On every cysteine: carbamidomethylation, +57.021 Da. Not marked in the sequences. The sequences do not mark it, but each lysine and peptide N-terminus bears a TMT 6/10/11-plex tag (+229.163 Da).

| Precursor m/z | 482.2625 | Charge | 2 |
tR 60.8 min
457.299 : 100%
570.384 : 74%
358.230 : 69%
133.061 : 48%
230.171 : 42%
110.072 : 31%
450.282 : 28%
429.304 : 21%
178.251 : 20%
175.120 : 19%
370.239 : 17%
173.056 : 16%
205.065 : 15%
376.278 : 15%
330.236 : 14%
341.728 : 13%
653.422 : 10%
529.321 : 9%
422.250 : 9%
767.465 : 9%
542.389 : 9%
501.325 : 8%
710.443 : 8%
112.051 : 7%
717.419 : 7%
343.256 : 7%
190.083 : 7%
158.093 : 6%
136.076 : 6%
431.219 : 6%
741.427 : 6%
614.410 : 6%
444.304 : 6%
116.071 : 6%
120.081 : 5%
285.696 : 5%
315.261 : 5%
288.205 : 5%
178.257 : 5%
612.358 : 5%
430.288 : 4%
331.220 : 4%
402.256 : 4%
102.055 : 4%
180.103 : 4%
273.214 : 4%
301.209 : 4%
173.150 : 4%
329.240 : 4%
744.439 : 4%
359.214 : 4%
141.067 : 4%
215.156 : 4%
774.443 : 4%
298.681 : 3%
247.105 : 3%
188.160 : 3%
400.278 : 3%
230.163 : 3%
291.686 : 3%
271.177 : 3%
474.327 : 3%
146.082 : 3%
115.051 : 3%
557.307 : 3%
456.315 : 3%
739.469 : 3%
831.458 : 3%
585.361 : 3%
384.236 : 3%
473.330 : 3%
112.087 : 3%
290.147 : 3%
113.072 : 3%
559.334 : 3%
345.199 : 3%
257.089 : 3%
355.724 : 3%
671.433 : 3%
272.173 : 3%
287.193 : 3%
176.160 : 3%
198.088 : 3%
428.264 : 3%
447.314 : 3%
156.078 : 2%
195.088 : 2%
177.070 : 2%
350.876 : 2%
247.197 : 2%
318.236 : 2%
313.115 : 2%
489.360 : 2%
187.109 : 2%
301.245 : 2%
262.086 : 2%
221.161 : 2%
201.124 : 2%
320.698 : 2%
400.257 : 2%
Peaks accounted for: {"y1": 133.061, "y2": 190.083, "y3": 247.105, "b1": 358.230, "b2": 457.299, "b3": 570.384, "b4": 717.419, "b5": 774.443, "b6": 831.458, "y1-H2O": 115.051, "y2-NH3": 173.056, "b4-CH4SO": 653.422, "b5-CH4SO": 710.443, "b6-CH4SO": 767.465, "a1": 330.236, "a2": 429.304, "a3": 542.389, "M[Oxidation]G-CO internal": 177.070, "M[Oxidation]G internal": 205.065, "M[Oxidation]GG internal": 262.086, "intact tag": 230.171}
Shortlist:
1. QVLM[Oxidation]GGN (prob. 98%)
Modified residues: oxidation on M4
Mass error: +4.8 ppm
From protein: Protein translocase subunit SecA (secA, Q24MT3)
Location: 615-621
Species: Desulfitobacterium hafniense
Measured neutral mass: 962.510 Da
Specificity: one end was not made by the enzyme
Order not shown by the fragments: none

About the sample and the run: Derived from Desulfitobacterium hafniense DCB-2. Sample details: strain: DCB-2; material: cells; extract: OFF-Gel peptide fraction; fraction: 05. Protease used: trypsin. Acquisition: HCD on Orbitrap Fusion Lumos.